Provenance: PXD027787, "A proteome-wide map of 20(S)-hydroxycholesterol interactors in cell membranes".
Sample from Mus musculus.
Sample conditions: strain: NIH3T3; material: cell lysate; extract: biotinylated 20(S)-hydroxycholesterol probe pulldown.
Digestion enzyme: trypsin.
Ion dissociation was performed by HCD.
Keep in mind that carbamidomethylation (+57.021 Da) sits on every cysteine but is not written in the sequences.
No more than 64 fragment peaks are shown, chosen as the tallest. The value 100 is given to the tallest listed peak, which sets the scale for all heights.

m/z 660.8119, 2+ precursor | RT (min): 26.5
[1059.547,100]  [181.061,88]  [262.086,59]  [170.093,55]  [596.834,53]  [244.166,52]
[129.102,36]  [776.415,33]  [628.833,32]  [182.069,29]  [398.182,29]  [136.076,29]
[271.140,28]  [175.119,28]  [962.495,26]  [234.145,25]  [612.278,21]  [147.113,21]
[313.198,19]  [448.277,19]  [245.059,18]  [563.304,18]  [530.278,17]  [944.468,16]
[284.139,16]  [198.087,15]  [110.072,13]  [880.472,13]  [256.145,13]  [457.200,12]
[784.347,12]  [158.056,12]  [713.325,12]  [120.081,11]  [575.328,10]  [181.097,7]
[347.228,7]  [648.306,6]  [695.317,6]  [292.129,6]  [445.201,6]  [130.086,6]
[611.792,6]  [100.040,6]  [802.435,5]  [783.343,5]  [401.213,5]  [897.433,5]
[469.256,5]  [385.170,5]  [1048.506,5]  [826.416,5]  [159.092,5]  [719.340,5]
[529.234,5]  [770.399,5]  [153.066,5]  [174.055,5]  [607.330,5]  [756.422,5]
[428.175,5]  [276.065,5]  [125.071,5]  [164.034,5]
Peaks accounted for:
y1-H2O: 129.102
y1-NH3: 130.086
y1: 147.113
imm W: 159.092
b2-CH4SO: 198.087
y2: 234.145
b2-NH3: 245.059
b2: 262.086
y3: 347.228
internal PWN: 398.182
y4: 448.277
y9^2: 530.278
y5: 563.304
internal PWNVD: 612.278
internal PWNVDT: 713.325
y7: 776.415
y8: 962.495
y9: 1059.547
Shortlist: {"NM[+15.9949]PWNVDTLSK": "90%"}
Modifications: oxidation on M2 | Chemical formula: C57H89N15O19S | Monoisotopic mass: 1319.6180 Da | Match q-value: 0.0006 | Protein's organism: Mus musculus | Residues whose order the peaks leave open: N1-M2, N5-V6